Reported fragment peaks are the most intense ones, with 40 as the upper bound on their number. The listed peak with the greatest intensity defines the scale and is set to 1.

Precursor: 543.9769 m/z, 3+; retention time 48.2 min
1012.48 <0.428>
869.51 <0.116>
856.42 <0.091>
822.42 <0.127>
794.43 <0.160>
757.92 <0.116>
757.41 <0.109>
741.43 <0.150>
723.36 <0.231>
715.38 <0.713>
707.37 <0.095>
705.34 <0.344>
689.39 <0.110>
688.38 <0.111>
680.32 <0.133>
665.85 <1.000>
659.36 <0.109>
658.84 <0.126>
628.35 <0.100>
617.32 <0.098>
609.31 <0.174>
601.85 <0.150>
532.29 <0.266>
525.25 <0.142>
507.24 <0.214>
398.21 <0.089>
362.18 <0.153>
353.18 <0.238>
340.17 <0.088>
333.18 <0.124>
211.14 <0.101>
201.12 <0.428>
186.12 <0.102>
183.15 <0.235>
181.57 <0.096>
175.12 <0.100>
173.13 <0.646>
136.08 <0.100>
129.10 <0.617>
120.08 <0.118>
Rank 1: VGRDFLPRGSGIVTR
Reliability: very likely, 90%
Alternatives: nothing close
PTMs: none
Calculated mass: 1628.9111 Da
Precursor mass error: -1.3 ppm
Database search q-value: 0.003
Measured neutral mass: 1628.909 Da
Termini: one end was not made by the enzyme
Order not fixed by the main ion series: V1-R3, F5-L6, P7-R8, G9-I12, V13-T14
Fragment matches: a2+ at 129.10; y11++ at 601.85; immonium F at 120.08; y14-NH3++ isotope at 757.92; b6+ at 688.38; y7+ at 689.39; y14-NH3++ at 757.41; y12++ at 659.36; y1+ at 175.12; b12++ at 628.35

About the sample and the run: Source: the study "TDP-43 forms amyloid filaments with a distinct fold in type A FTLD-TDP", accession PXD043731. Species of origin: Homo sapiens. Peptides were generated by digestion with chymotrypsin. Spectra were acquired by HCD fragmentation; the instrument was Orbitrap Eclipse.